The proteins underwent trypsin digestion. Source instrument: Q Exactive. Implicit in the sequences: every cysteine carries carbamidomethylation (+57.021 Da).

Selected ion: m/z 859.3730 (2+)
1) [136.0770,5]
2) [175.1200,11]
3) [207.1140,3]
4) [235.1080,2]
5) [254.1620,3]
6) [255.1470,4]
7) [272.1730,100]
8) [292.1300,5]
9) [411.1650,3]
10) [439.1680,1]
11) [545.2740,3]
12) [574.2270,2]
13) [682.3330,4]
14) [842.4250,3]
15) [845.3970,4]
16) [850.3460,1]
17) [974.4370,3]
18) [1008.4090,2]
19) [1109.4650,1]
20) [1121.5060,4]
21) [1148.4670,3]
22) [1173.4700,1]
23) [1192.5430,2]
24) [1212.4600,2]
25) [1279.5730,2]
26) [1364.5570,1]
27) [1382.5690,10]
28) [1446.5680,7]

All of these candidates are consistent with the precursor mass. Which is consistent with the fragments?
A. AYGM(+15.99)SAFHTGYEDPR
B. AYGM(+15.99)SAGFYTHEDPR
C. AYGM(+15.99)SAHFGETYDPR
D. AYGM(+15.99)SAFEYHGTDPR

Candidate D. b and y ions with a match: 10 for A, 9 for B, 9 for C and 14 for D.

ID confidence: 0.99
Interpreted peaks:
* 136.0770 = imm(Y)
* 175.1200 = y1
* 207.1140 = a2
* 235.1080 = b2
* 254.1620 = y2-H2O
* 255.1470 = y2-NH3
* 272.1730 = y2
* 292.1300 = b3
* 411.1650 = internal HGTD
* 439.1680 = b4
* 545.2740 = y5
* 682.3330 = y6
* 845.3970 = y7
* 974.4370 = y8
* 1121.5060 = y9
* 1173.4700 = b10
* 1192.5430 = y10
* 1279.5730 = y11
* 1382.5690 = b13-CH4SO
* 1446.5680 = b13